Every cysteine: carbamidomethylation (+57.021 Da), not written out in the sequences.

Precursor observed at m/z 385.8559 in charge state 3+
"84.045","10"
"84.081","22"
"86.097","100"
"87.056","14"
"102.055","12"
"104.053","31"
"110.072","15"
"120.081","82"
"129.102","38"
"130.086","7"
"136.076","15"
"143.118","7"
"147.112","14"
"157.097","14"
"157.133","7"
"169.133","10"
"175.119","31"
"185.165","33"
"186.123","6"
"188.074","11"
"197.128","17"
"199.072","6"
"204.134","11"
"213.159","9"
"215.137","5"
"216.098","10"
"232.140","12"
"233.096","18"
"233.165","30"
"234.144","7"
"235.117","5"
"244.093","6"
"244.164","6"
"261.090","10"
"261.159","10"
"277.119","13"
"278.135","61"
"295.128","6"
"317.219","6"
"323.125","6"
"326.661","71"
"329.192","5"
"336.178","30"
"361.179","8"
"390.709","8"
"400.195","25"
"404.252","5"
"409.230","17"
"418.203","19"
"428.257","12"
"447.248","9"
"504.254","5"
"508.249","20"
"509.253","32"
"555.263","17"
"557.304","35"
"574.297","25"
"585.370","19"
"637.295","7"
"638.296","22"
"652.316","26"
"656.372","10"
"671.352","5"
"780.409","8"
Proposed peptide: NEIFPHQDR
Posterior probability: 0.99
Modifications: none; Monoisotopic mass: 1154.5469 Da; Mass error: -0.9 ppm; Bond coverage: 6 of 8; Protein: Phenoloxidase-activating factor 2 (100114842, A0A7M6ULQ6); Species: Nasonia vitripennis; Stretches of unproven order: N1-E2, Q7-D8
Labelled peaks: immonium E-H2O at 84.045, immonium L/I at 86.097, a1 at 87.056, immonium E at 102.055, immonium H at 110.072, immonium F at 120.081, y1 at 175.119, a2 at 216.098, int. IF-CO at 233.165, int. PH at 235.117, b2 at 244.093, int. IF at 261.159, y4^2 at 278.135, y5^2 at 326.661, y6^2 at 400.195, y3 at 418.203, y4 at 555.263, y5 at 652.316

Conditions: Organism(s): Nasonia vitripennis. Proteins were subjected to digestion with trypsin. Instrument used: Q Exactive HF.